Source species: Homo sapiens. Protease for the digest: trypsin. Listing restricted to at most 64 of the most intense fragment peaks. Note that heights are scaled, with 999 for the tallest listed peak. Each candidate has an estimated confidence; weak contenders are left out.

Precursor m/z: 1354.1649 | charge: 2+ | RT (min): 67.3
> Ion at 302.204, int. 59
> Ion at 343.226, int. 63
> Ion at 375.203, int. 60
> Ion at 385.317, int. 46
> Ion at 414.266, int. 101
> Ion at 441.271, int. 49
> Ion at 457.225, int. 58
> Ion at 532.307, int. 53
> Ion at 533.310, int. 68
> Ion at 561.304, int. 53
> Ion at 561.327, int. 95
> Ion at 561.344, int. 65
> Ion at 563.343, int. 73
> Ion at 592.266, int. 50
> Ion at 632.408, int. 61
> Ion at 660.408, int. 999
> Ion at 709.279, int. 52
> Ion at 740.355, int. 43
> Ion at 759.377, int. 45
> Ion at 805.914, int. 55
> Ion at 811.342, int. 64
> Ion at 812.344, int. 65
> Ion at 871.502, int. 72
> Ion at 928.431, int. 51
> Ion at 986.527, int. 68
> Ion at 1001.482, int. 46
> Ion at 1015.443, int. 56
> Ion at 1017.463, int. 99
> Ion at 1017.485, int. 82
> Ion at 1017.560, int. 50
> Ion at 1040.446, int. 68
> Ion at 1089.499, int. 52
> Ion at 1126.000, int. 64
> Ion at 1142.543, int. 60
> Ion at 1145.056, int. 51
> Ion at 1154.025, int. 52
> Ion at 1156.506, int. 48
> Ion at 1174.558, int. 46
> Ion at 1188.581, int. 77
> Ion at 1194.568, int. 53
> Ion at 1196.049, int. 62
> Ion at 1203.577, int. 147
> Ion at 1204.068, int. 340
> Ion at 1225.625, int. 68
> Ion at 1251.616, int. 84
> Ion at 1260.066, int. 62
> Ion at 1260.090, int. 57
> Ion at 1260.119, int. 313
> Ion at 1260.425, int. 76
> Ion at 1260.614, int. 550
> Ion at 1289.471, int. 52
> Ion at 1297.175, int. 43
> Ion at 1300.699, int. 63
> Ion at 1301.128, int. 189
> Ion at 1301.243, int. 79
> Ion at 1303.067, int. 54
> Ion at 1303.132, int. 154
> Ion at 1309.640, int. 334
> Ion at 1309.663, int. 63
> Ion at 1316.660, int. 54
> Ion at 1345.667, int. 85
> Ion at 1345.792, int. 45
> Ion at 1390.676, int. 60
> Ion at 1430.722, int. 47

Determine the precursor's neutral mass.
(m/z − 1.00728) × 2 = 2706.315 Da.

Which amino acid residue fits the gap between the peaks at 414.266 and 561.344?
The gap is 147.078, which matches phenylalanine (F), residue mass 147.068.

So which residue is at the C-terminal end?
Alanine, A.

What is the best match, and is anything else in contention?
KITAFVPNDGC[+57.0215]LNFIEENDEVLVA
Conf.: 99%

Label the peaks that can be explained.
y3 302.204
y7 759.377
y9 1017.463
b4 414.266
b5 561.344
b6 660.408
b8 871.502
b9 986.527
b11 1203.577
b12 1316.660
b13 1430.722
b19++ 1089.499
b20++ 1154.025
b22++ 1260.119
b23++ 1309.640
y11-NH3 1260.614
b21-H2O++ 1194.568
b22-NH3++ 1251.616
b23-NH3++ 1301.128
a6 632.408
p-NH3++ 1345.667
int LNF 375.203
int EVLV 441.271
int DEVL 457.225